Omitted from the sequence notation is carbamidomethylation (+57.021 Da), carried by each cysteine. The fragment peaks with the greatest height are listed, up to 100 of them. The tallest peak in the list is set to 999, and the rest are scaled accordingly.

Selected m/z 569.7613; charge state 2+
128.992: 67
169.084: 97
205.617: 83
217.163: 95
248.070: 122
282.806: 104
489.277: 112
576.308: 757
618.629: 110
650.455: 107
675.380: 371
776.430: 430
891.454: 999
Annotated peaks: 489.277 is y4 | 576.308 is y5 | 675.380 is y6 | 776.430 is y7 | 891.454 is y8 | 248.070 is b2
Call: SCDTVSSNIR
Conf.: 99%
Elemental formula: C43H75N15O19S
Theoretical neutral mass: 1137.5084 Da
Share of listed intensity explained: 81%
Cleavages seen: 5 of 9
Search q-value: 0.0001
Source protein: Uncharacterized protein LOC113496749 (LOC113496749, A0A7E5VUD3)
Protein positions: 20-29

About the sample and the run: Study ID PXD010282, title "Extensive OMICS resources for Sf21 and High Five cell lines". The study covers Spodoptera frugiperda and Trichoplusia ni. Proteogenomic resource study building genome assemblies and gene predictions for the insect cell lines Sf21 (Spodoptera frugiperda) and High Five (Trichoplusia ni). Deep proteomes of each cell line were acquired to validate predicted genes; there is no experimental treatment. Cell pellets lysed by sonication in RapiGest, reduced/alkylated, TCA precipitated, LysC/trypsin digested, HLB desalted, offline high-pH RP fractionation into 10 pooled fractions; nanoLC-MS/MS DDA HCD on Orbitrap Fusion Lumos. Sample conditions: strain: High Five; material: cells; extract: tryptic peptides, high pH reversed-phase prefractionated; method: MaxQuant Andromeda peak list, HCD FTMS. Digestion of the proteins employed trypsin. Fragment m/z values are singly charged equivalents where a charge could be assigned, and as recorded otherwise.